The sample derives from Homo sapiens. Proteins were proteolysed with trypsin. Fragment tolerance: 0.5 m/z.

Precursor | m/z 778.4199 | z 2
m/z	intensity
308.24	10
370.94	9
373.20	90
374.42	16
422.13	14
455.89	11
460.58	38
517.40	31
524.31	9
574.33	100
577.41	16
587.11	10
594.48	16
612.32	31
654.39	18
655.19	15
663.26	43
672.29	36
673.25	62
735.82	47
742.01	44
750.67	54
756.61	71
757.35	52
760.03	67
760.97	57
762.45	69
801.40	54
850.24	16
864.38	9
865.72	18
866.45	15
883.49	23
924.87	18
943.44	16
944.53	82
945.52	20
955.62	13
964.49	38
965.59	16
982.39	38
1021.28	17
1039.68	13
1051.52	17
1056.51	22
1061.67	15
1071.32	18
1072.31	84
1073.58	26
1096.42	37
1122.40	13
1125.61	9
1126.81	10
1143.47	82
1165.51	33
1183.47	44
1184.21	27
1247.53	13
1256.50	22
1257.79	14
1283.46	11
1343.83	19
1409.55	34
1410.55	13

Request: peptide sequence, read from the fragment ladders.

In neutral form, the 2+ precursor at m/z 778.4199 has a mass of 1554.825 Da.

Stepping through the y ions from the C-terminus, beginning from water plus a proton (19.018):
y 373.20: +354.18 = a gap, left open
y 517.40: +144.20 = perhaps G + S (order unknown)
y 574.33: +56.93 = G
y 673.25: +98.92 = V
y 801.40: +128.15 = K/Q
y 944.53: +143.13 = a gap, left open
y 1072.31: +127.78 = K/Q
y 1143.47: +71.16 = A
y 1256.50: +113.03 = L/I
y 1343.83: +87.33 = S
Taking the last y ion from MH+ leaves 212.00 = perhaps D + P, or L/I + V (order unknown)

b ladder, read from the N-terminal end, beginning with a proton (1.007):
b 612.32: +611.31 = a gap, left open
b 883.49: +271.17 = perhaps D + R (order unknown)
b 982.39: +98.90 = V
b 1039.68: +57.29 = G
b 1096.42: +56.74 = G
b 1183.47: +87.05 = S
b 1409.55: +226.08 = perhaps E + P, or L/I + L/I (order unknown)
Gap between the last b ion and the whole peptide (MH+, less water): 128.27 = K/Q

From these steps alone: (212.00 Da)SLA(K/Q)(143.13 Da)(K/Q)VGGS(226.08 Da)(K/Q). L stands for leucine or isoleucine, which have the same mass.

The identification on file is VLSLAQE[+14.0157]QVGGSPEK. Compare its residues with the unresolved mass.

212.00 = VL (calculated 212.152)
143.13 = E[+14.0157] (calculated 143.058)
226.08 = PE (calculated 226.095)
The peptide's calculated mass is 1554.825 Da.

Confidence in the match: 90%
Fragment assignments:
373.20	y3
517.40	y5
574.33	y6
612.32	b6
672.29	y13^2
673.25	y7
801.40	y8
866.45	b8-NH3
883.49	b8
944.53	y9
945.52	y9 iso1
964.49	b9-H2O
965.59	b9-H2O iso1
982.39	b9
1039.68	b10
1072.31	y10
1096.42	b11
1143.47	y11
1165.51	b12-H2O
1183.47	b12
1256.50	y12
1343.83	y13
1409.55	b14
1410.55	b14 iso1